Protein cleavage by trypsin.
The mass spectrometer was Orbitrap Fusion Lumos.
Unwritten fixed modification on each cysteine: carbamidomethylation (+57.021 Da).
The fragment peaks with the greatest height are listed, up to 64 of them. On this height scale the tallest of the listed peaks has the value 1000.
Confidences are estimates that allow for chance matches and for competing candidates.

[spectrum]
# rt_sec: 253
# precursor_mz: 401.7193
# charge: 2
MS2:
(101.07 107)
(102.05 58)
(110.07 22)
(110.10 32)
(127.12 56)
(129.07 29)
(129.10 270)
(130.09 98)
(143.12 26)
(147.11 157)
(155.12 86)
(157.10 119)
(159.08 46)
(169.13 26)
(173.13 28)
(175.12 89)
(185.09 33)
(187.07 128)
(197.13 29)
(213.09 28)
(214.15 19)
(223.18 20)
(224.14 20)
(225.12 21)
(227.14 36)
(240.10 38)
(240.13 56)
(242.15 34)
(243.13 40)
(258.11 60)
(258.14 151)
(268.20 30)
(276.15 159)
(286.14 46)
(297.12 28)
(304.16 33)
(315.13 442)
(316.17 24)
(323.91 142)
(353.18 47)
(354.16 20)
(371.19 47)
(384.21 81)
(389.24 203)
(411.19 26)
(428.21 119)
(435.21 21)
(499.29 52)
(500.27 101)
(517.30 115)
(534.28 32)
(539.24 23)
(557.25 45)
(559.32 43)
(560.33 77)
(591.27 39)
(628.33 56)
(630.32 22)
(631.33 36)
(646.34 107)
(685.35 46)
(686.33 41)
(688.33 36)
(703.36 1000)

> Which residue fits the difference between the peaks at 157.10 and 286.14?
The gap is 129.04, which matches glutamate (E), residue mass 129.04.

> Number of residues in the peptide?
A total of 7 residues.

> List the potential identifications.
* VGEQLEK, 99%

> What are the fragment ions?
703.36 (y6), 315.13 (int GEQ), 129.10 (a2), 389.24 (y3), 276.15 (y2), 147.11 (y1), 258.14 (a3), 187.07 (int GE), 428.21 (int GEQL), 157.10 (b2), 517.30 (y4), 646.34 (y5), 101.07 (imm(Q)), 500.27 (y4-NH3), 130.09 (y1-NH3), 258.11 (int EQ), 102.05 (imm(E)), 628.33 (y5-H2O), 499.29 (y4-H2O), 371.19 (int EQL), 353.18 (int EQL-H2O), 685.35 (y6-H2O), 159.08 (int GE-CO), 286.14 (b3), 686.33 (y6-NH3), 243.13 (int LE), 242.15 (int QL), 297.12 (int GEQ-H2O), 225.12 (int LE-H2O), 214.15 (int QL-CO)

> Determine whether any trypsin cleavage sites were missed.
Missed sites: 0.

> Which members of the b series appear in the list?
b2 and b3.

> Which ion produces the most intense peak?
m/z 703.36 corresponds to y6, i.e. the last 6 residues (GEQLEK), charge 1+.